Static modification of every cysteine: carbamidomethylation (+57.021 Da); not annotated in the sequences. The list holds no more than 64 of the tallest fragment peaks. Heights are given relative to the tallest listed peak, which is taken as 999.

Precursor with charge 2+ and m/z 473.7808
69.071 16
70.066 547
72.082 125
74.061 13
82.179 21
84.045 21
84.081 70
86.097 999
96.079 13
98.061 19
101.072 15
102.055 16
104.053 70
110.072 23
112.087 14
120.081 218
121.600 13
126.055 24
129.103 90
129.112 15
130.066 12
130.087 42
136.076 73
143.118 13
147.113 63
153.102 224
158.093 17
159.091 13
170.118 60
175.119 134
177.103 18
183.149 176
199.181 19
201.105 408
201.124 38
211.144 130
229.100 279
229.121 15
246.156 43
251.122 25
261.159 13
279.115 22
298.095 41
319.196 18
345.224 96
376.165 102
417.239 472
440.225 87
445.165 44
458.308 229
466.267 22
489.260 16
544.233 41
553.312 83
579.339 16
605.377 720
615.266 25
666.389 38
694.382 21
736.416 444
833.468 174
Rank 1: IPMFIVAR (0.99)
Chemical formula: C45H75N11O9S | Theoretical neutral mass: 945.5470 Da | Bond coverage: 7 of 7 | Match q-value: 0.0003
Assigned peaks: Imm-L/I = 86.097, y5 = 605.377, Imm-P = 70.066, y7 2+ = 417.239, y6 = 736.416, int(PM-CO) = 201.105, int(PM) = 229.100, y4 = 458.308, Imm-F = 120.081, a2 = 183.149, y7 = 833.468, y1 = 175.119, b2 = 211.144, Imm-V = 72.082, y3 = 345.224, Imm-M = 104.053, y2 = 246.156, int(MF-CO) = 251.122, int(MF) = 279.115, y1-NH3 = 158.093, Imm-R = 129.112, Imm-R-NH3 = 112.087, int(FI) = 261.159

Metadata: The enzyme used for digestion was trypsin. Instrument: Q Exactive HF.